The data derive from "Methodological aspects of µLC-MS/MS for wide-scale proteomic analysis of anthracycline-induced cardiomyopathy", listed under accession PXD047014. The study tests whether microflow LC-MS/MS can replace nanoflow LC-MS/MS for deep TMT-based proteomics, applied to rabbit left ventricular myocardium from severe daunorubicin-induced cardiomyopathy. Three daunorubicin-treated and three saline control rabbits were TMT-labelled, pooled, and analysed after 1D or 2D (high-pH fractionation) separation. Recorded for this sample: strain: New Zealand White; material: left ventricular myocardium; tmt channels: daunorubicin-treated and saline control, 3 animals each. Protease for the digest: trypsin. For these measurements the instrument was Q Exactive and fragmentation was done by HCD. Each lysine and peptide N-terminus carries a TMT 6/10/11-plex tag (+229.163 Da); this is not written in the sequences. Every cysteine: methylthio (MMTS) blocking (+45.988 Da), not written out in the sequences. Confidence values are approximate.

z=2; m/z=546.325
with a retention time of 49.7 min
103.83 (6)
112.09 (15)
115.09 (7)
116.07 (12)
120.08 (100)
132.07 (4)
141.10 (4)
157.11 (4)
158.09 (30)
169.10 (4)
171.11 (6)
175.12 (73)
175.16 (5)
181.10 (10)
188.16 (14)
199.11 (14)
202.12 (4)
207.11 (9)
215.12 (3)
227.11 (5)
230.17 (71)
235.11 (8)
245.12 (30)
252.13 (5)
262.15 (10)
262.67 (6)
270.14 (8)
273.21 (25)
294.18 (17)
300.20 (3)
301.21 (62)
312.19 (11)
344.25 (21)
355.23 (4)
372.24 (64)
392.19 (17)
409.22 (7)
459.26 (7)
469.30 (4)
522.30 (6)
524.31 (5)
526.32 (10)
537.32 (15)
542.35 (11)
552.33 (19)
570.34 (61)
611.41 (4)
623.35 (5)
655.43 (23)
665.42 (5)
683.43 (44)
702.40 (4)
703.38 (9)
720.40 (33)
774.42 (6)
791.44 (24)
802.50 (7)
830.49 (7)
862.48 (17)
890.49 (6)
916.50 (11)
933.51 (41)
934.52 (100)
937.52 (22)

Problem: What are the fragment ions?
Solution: 175.12: y1 +R; 262.15: y2 +S; 409.22: y3 +F; 522.30: y4 +I; 623.35: y5 +T; 720.40: y6 +P; 791.44: y7 +A; 301.21: b1 +A; 372.24: b2 +A; 469.30: b3 +P; 570.34: b4 +T; 683.43: b5 +I; 830.49: b6 +F; 157.11: y1-H2O; 158.09: y1-NH3; 245.12: y2-NH3; 392.19: y3-NH3; 702.40: y6-H2O; 703.38: y6-NH3; 774.42: y7-NH3; 552.33: b4-H2O; 665.42: b5-H2O; 273.21: a1; 344.25: a2; 542.35: a4; 655.43: a5; 802.50: a6; 537.32: parent-H2O^2; 141.10: int(AP-CO); 169.10: int(AP); 171.11: int(PT-CO); 181.10: int(PT-H2O); 199.11: int(PT); 207.11: int(FS-CO); 235.11: int(FS); 252.13: int(APT-H2O); 270.14: int(APT); 294.18: int(PTI-H2O); 312.19: int(PTI); 459.26: int(PTIF); 112.09: Imm-R-NH3; 120.08: Imm-F; 230.17: tag ion

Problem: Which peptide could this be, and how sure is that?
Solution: AAPTIFSR
Confidence: 99%

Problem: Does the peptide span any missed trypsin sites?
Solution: No.

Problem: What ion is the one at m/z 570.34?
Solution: The annotation at m/z 570.34 is b4, which stands for the first 4 residues (AAPT), charge 1+.

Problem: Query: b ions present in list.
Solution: b1, b2, b3, b4, b5 and b6.

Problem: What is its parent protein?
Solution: HIT domain-containing protein (HINT2, G1U3V0), residues 51 to 58 (shared; other genes: 1).